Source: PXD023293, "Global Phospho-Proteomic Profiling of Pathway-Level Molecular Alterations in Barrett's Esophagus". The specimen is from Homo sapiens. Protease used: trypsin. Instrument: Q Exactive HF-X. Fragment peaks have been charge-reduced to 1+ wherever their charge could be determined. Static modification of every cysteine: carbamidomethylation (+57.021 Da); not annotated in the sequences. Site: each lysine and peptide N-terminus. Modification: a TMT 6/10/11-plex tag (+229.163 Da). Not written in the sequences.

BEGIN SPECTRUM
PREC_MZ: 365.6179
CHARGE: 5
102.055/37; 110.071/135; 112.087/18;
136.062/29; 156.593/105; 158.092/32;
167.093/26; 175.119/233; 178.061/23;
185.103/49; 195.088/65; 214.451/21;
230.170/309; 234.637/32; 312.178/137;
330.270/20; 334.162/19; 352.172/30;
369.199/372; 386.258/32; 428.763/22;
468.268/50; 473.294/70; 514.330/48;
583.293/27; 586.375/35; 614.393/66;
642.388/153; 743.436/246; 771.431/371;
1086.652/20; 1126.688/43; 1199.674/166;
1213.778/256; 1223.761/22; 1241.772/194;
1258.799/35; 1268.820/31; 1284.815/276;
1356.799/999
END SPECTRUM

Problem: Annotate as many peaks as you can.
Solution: immonium E (102.055) | immonium H (110.071) | immonium R-NH3 (112.087) | y2++ (156.593) | y1-NH3+ (158.092) | int(GH-CO) (167.093) | y1+ (175.119) | y3++ (185.103) | int(GH) (195.088) | intact tag (230.170) | y4++ (234.637) | y2+ (312.178) | y3-NH3+ (352.172) | y3+ (369.199) | y4+ (468.268) | int(KD) (473.294) | b2+ (514.330) | y5+ (583.293) | int(LKD) (586.375) | a3+ (614.393) | b3+ (642.388) | a4+ (743.436) | b4+ (771.431) | a6+ (1213.778) | b6-H2O+ (1223.761) | b6+ (1241.772) | b7+ (1356.799)

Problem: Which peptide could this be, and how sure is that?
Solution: RQQELKDVGHR
Confidence: 99%
Not ruled out: -